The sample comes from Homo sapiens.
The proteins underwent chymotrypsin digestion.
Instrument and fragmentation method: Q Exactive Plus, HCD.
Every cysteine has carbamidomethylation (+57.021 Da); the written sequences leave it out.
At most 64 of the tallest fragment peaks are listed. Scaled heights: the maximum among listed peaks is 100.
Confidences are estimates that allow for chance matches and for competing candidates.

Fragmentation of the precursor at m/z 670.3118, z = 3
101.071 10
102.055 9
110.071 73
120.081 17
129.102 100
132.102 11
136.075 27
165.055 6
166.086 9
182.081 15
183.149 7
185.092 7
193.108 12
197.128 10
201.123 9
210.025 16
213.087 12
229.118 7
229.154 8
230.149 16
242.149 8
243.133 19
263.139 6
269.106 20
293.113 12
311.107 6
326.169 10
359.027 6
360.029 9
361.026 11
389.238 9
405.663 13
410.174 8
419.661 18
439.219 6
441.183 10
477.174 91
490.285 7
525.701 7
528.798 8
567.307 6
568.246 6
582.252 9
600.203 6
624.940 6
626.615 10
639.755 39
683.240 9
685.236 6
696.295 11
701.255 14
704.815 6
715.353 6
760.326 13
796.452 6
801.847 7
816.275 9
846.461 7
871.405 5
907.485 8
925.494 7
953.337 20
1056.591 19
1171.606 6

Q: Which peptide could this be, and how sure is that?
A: HMDSETHDPIDLQTKEL
Posterior probability: 99%

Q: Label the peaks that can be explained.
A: 132.102 is y1 | 389.238 is y3 | 490.285 is y4 | 846.461 is y7 | 1056.591 is y9 | 528.798 is y9++ | 1171.606 is y10 | 269.106 is b2 | 600.203 is b5 | 701.255 is b6 | 419.661 is b7++ | 953.337 is b8 | 477.174 is b8++ | 525.701 is b9++ | 639.755 is b11++ | 696.295 is b12++ | 760.326 is b13++ | 243.133 is y2-H2O | 683.240 is b6-H2O | 801.847 is b14-H2O++ | 185.092 is int. DP-CO | 201.123 is int. ID-CO | 213.087 is int. DP | 229.118 is int. ID | 230.149 is int. TK | 242.149 is int. LQ | 326.169 is int. DPI | 101.071 is Imm-Q | 102.055 is Imm-E | 110.071 is Imm-H

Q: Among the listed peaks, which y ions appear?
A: y1, y3, y4, y7, y9 and y10.